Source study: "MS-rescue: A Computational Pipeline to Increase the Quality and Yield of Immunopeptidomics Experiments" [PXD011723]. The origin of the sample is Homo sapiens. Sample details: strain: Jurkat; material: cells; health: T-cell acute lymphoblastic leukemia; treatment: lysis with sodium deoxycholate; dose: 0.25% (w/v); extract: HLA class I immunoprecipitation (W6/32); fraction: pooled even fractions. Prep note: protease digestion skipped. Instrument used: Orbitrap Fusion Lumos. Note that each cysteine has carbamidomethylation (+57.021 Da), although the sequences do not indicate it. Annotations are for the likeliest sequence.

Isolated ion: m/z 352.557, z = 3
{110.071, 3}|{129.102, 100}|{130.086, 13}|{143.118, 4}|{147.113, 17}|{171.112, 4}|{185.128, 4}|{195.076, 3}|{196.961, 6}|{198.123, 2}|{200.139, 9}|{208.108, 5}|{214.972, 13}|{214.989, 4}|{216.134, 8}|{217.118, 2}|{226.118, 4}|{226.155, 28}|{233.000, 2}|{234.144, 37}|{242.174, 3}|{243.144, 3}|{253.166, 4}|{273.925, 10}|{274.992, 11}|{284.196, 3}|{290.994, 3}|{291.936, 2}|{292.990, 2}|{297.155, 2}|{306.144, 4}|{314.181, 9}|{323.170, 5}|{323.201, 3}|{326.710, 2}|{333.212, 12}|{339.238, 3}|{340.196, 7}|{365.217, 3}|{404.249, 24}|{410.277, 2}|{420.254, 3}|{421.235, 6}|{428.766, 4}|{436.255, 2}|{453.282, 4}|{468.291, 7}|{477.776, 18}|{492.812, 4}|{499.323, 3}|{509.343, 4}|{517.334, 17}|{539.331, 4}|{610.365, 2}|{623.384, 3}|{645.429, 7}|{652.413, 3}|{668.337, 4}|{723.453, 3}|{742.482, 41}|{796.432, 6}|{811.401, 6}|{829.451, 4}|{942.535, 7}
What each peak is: 147.113 = y1 +K | 234.144 = y2 +S | 333.212 = y3 +V | 404.249 = y4 +A | 517.334 = y5 +I | 645.429 = y6 +K | 742.482 = y7 +P | 428.766 = y8(2+) +N | 492.812 = y9(2+) +K | 200.139 = b2 +AK | 314.181 = b3 +N | 539.331 = b5 +PK | 652.413 = b6 +I | 326.710 = b6(2+) | 723.453 = b7 +A | 129.102 = y1-18 | 130.086 = y1-17 | 216.134 = y2-18 | 217.118 = y2-17 | 499.323 = y5-18 | 420.254 = y8-17(2+) | 297.155 = b3-17 | 143.118 = internal AV-28 | 171.112 = internal AV | 185.128 = internal IA | 226.155 = internal PK | 243.144 = internal KN | 284.196 = internal IAV | 339.238 = internal PKI | 340.196 = internal KNP | 410.277 = internal PKIA | 453.282 = internal NPKI | 468.291 = internal KNPK | 509.343 = internal PKIAV
Rank 1: AKNPKIAVSK
How sure: almost certain, 99%
Monoisotopic mass: 1054.6499 Da
Explained intensity: 73%
From protein: Chromodomain-helicase-DNA-binding protein 4 (CHD4, Q14839)
Position in protein: 191-200
Measured neutral mass: 1054.649 Da
Order not fixed by the main ion series: none